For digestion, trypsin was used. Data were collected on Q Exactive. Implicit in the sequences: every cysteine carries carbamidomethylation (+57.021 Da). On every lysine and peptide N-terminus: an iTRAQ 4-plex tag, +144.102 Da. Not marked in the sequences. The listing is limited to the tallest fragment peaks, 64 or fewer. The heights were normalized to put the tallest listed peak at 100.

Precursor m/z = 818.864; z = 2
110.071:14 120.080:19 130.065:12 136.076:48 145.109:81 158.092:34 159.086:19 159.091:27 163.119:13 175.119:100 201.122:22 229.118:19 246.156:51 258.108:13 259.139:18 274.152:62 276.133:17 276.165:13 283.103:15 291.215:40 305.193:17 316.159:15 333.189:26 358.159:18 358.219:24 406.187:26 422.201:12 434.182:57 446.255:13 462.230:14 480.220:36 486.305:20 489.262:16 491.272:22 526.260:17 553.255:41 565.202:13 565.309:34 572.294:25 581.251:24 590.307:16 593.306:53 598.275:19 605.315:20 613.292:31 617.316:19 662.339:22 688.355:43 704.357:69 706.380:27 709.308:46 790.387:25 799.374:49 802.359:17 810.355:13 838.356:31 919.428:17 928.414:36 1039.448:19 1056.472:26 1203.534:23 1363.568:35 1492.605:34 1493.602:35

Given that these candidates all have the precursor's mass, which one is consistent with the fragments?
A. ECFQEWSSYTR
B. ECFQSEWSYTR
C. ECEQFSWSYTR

Final answer: A, ECFQEWSSYTR. Compare the matched b and y ions: 14 for A, 11 for B and 9 for C.

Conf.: almost certain
Peak annotations:
120.080: Imm-F
136.076: Imm-Y
145.109: cleaved tag
158.092: y1-NH3
159.091: Imm-W
175.119: y1
246.156: a1
258.108: int. QE
259.139: y2-NH3
274.152: b1
276.133: int. FQ
276.165: y2
406.187: a2
422.201: y3-NH3
434.182: b2
526.260: y4
553.255: a3
565.202: int. CFQE
581.251: b3
613.292: y5
709.308: b4
799.374: y6
810.355: p-NH3 2+
838.356: b5
928.414: y7
1039.448: y8-NH3
1056.472: y8
1203.534: y9
1363.568: y10